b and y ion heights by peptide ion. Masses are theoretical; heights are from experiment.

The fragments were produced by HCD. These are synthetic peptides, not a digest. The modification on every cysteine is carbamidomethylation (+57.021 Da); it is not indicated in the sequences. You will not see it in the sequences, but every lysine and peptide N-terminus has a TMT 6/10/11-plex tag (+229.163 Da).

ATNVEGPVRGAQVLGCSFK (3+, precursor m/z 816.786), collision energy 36
301.207 | 0.500 b1;
376.276 | 1.000 y1;
402.255 | 0.100 b2;
516.298 | 0.300 b3;
523.344 | 0.200 y2;
577.330 | 0.100 b9^2;
610.376 | 0.200 y3;
615.366 | 0.300 b4;
705.389 | 0.200 b12^2;
726.403 | 0.100 y11^2;
744.409 | 0.800 b5;
754.923 | 0.100 b13^2;
770.407 | 0.200 y4;
801.430 | 0.400 b6;
811.465 | 0.600 b14^2;
827.428 | 0.600 y5;
852.974 | 0.700 y14^2;
917.496 | 0.200 y15^2;
919.991 | 0.100 b16^2;
940.512 | 0.400 y6;
997.552 | 0.200 b8;
1024.051 | 0.200 y17^2;
1039.581 | 0.100 y7;
1074.575 | 0.200 y18^2;
1295.698 | 0.200 y10

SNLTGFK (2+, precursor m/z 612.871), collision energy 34
317.202 | 0.750 b1;
376.276 | 0.830 y1;
431.245 | 0.800 b2;
523.344 | 0.300 y2;
544.329 | 0.810 b3;
580.366 | 1.000 y3;
645.377 | 0.600 b4;
681.413 | 0.960 y4;
702.398 | 0.220 b5;
794.497 | 0.260 y5;
849.467 | 0.270 b6;
908.540 | 0.350 y6

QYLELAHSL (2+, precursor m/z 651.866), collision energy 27
110.071 | 0.470 Imm-H;
219.134 | 0.050 y2;
356.193 | 0.390 y3;
358.229 | 0.050 b1;
427.230 | 0.090 y4;
521.292 | 0.050 b2;
540.314 | 0.050 y5;
542.803 | 0.890 b7^2;
586.319 | 1.000 b8^2;
634.376 | 0.080 b3;
763.419 | 0.230 b4;
876.503 | 0.250 b5;
945.504 | 0.030 y8;
947.540 | 0.870 b6

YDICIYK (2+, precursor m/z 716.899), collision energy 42
376.276 | 0.290 y1;
393.234 | 0.180 b1;
508.260 | 1.000 b2;
539.339 | 0.290 y2;
621.345 | 0.170 b3;
652.423 | 0.100 y3;
781.375 | 0.290 b4;
812.454 | 0.090 y4;
894.459 | 0.060 b5;
925.538 | 0.050 y5;
1040.565 | 0.020 y6;
1057.523 | 0.020 b6

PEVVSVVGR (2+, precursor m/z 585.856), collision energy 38
175.119 | 1.000 y1;
232.140 | 0.210 y2;
327.223 | 0.020 b1;
331.209 | 0.170 y3;
430.277 | 0.110 y4;
456.266 | 0.740 b2;
517.309 | 0.260 y5;
555.334 | 0.650 b3;
616.378 | 0.350 y6;
654.402 | 0.490 b4;
715.446 | 0.520 y7;
741.434 | 0.870 b5;
840.503 | 0.520 b6;
844.489 | 0.170 y8;
939.571 | 0.250 b7

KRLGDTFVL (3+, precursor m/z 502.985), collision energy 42
132.102 | 0.150 y1;
231.170 | 0.050 y2;
372.268 | 0.020 b2^2;
457.321 | 0.030 b4^2;
514.834 | 1.000 b5^2;
565.358 | 0.280 b6^2;
638.893 | 0.110 b7^2

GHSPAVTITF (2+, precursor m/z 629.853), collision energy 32
166.086 | 0.143 y1;
267.134 | 0.500 y2;
340.190 | 1.000 b5^2;
389.724 | 0.714 b6^2;
424.251 | 0.179 b2;
440.248 | 0.750 b7^2;
481.266 | 0.036 y4;
496.790 | 0.071 b8^2;
511.283 | 0.571 b3;
547.314 | 0.107 b9^2;
651.371 | 0.071 y6;
679.372 | 0.393 b5;
778.441 | 0.536 b6;
835.456 | 0.107 y8;
879.489 | 0.357 b7;
992.573 | 0.143 b8

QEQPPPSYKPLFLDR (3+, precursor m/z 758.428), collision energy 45
120.081 | 0.130 Imm-F;
175.119 | 0.850 y1;
290.146 | 0.050 y2;
358.229 | 0.740 b1;
403.230 | 0.040 y3;
487.271 | 1.000 b2;
550.298 | 0.090 y4;
615.330 | 0.880 b3;
640.882 | 0.030 y8^2;
663.382 | 0.040 y5;
684.398 | 0.040 y9^2;
712.383 | 0.090 b4;
732.924 | 0.120 y10^2;
757.424 | 0.030 b9^2;
760.435 | 0.330 y6;
781.451 | 0.130 y11^2;
829.977 | 0.010 y12^2;
993.520 | 0.020 b7;
1117.693 | 0.030 y7;
1156.584 | 0.020 b8;
1280.756 | 0.030 y8;
1367.788 | 0.040 y9;
1464.841 | 0.120 y10;
1561.894 | 0.090 y11;
1658.947 | 0.040 y12

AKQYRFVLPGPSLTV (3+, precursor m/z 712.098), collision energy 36
118.086 | 0.134 y1;
219.134 | 0.878 y2;
301.207 | 0.024 b1;
329.736 | 0.024 b2^2;
332.218 | 0.024 y3;
393.766 | 0.012 b3^2;
516.303 | 0.037 y5;
553.348 | 0.061 b5^2;
626.882 | 0.085 b6^2;
670.377 | 0.085 y7;
676.416 | 0.390 b7^2;
732.958 | 0.781 b8^2;
781.485 | 0.085 b9^2;
783.461 | 0.012 y8;
809.995 | 1.000 b10^2;
858.522 | 0.049 b11^2;
902.038 | 0.939 b12^2;
949.587 | 0.037 b4;
958.580 | 0.159 b13^2;
1009.104 | 0.024 b14^2;
1351.825 | 0.012 b7;
1464.909 | 0.061 b8

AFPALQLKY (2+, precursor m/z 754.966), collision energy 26
301.207 | 0.360 b1;
448.276 | 0.960 b2;
531.331 | 0.070 y7^2;
539.339 | 0.150 y2;
545.328 | 0.020 b3;
604.866 | 0.130 y8^2;
616.366 | 0.060 b4;
652.423 | 0.180 y3;
664.429 | 0.640 b8^2;
729.450 | 0.130 b5;
780.482 | 0.180 y4;
857.508 | 0.120 b6;
893.566 | 0.110 y5;
964.603 | 0.060 y6;
970.592 | 0.090 b7;
1061.656 | 1.000 y7;
1208.724 | 0.320 y8